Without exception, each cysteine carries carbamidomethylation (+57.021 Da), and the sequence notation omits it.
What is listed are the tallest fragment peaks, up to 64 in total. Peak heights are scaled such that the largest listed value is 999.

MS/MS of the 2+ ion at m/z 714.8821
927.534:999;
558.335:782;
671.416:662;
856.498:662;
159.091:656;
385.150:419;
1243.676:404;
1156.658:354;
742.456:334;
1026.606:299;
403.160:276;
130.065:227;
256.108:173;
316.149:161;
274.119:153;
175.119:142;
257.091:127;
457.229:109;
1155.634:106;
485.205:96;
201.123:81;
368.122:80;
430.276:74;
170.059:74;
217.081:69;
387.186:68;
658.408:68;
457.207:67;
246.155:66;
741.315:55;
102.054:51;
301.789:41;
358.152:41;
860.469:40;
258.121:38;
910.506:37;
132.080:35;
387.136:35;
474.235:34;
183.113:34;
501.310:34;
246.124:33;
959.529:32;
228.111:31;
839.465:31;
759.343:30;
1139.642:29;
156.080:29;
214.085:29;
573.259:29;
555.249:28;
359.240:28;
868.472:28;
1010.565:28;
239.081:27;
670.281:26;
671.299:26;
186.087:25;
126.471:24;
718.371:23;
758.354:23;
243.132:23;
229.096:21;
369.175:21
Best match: WSEVANAIGAAIAR [99%]
Modified residues: none
Chemical formula: C63H101N19O19
Error: -1.7 ppm
Matched intensity: 73%
Cleavages seen: 12 of 13
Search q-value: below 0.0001
From protein: Hydantoinase (SMACR_01476, A0A8S8ZRW5)
Taxon: Sordaria macrospora
Residues whose order the peaks leave open: W1-S2
Fragment assignments:
- 927.534: y10
- 558.335: y6
- 671.416: y7
- 856.498: y9
- 159.091: imm W
- 385.150: b3-H2O
- 742.456: y8
- 1026.606: y11
- 403.160: b3
- 256.108: b2-H2O
- 316.149: internal SEV
- 274.119: b2
- 175.119: y1
- 1155.634: y12
- 430.276: y4
- 217.081: internal SE
- 387.186: internal SEVA
- 246.155: y2
- 741.315: b7-NH3
- 102.054: imm E
- 910.506: y10-NH3
- 501.310: y5
- 246.124: a2
- 839.465: y9-NH3
- 573.259: b5
- 555.249: b5-H2O
- 359.240: y3
- 670.281: b6-NH3
- 186.087: internal AN
- 758.354: b7

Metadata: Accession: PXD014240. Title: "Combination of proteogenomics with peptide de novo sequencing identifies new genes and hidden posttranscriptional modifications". Origin (species): Sordaria macrospora. Recorded for this sample: strain: R19027 (wild type); genotype: wild type; genome: PRJNA391581; material: mycelium; time: 7 days; medium: BMM liquid medium; method: trypsin digestion, pH 8. The sample was digested using trypsin.